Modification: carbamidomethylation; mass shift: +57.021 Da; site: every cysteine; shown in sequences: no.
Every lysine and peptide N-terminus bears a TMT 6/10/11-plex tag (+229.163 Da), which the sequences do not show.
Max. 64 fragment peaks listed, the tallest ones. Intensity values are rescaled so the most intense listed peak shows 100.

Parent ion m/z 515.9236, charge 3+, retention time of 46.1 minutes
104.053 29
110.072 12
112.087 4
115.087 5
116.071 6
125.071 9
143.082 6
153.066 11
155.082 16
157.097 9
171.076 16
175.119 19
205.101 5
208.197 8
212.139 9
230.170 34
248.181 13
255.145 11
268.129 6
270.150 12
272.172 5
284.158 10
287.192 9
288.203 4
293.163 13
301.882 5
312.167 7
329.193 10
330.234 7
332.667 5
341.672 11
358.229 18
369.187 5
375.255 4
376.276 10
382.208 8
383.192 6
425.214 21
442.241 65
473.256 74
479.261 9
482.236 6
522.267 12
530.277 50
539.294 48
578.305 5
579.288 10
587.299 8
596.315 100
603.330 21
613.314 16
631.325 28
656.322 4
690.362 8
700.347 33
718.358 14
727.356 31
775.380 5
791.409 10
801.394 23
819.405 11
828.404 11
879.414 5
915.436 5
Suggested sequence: GADGTSTMGPP(ox)GPR [almost certain, 99%]
Error: +2.2 ppm; Share of listed intensity explained: 79%; Bonds covered: 13 of 13; From protein: Collagen alpha-1(XV) chain (Col15a1, O35206); Position in protein: 764-777; Precursor neutral mass: 1544.749 Da
Interpreted peaks:
104.053 29 immonium M
110.072 12 ?
112.087 4 immonium R-NH3
115.087 5 ?
116.071 6 ?
125.071 9 ?
143.082 6 internal P(ox)G-CO
153.066 11 ?
155.082 16 internal GP
157.097 9 ?
171.076 16 internal P(ox)G
175.119 19 y(1)
205.101 5 ?
208.197 8 ?
212.139 9 ?
230.170 34 tag ion
248.181 13 ?
255.145 11 y(2)-NH3
268.129 6 internal GPP(ox)
270.150 12 y(5)++
272.172 5 y(2)
284.158 10 ?
287.192 9 b(1)
288.203 4 ?
293.163 13 ?
301.882 5 ?
312.167 7 y(3)-NH3
329.193 10 y(3)
330.234 7 a(2)
332.667 5 ?
341.672 11 ?
358.229 18 b(2)
369.187 5 ?
375.255 4 ?
376.276 10 ?
382.208 8 ?
383.192 6 ?
425.214 21 y(4)-NH3
442.241 65 y(4)
473.256 74 b(3)
479.261 9 ?
482.236 6 ?
522.267 12 y(5)-NH3
530.277 50 b(4)
539.294 48 y(5)
578.305 5 ?
579.288 10 y(6)-NH3
587.299 8 ?
596.315 100 y(6)
603.330 21 a(5)
613.314 16 b(5)-H2O
631.325 28 b(5)
656.322 4 ?
690.362 8 a(6)
700.347 33 b(6)-H2O
718.358 14 b(6)
727.356 31 y(7)
775.380 5 ?
791.409 10 a(7)
801.394 23 b(7)-H2O
819.405 11 b(7)
828.404 11 y(8)
879.414 5 ?
915.436 5 y(9)

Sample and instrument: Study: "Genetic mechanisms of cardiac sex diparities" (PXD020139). This one is from Mus musculus. The sample: material: heart; mixed conditions: sexes and strains or genotypes in one TMT set; fraction: 3. Digestion was done with trypsin. The instrument in this experiment was Q Exactive HF; ions were fragmented by HCD.